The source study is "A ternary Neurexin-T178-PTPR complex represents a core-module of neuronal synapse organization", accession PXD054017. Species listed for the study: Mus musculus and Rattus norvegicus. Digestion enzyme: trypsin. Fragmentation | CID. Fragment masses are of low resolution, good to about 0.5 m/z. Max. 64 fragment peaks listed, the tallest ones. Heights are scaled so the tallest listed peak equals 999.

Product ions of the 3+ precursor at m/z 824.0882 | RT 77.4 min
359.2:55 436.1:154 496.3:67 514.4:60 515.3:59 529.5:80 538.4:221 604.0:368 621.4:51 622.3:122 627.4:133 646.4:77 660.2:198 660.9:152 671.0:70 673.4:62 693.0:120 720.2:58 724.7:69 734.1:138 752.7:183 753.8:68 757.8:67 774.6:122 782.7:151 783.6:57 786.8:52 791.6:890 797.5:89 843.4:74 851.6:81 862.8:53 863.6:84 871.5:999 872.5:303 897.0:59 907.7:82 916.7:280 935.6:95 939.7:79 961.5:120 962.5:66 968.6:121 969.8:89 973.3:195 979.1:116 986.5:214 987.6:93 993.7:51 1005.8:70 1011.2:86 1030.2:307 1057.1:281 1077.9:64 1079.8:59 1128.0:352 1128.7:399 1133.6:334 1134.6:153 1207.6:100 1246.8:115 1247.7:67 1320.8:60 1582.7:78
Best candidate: no reliable match
Measured neutral mass: 2469.243 Da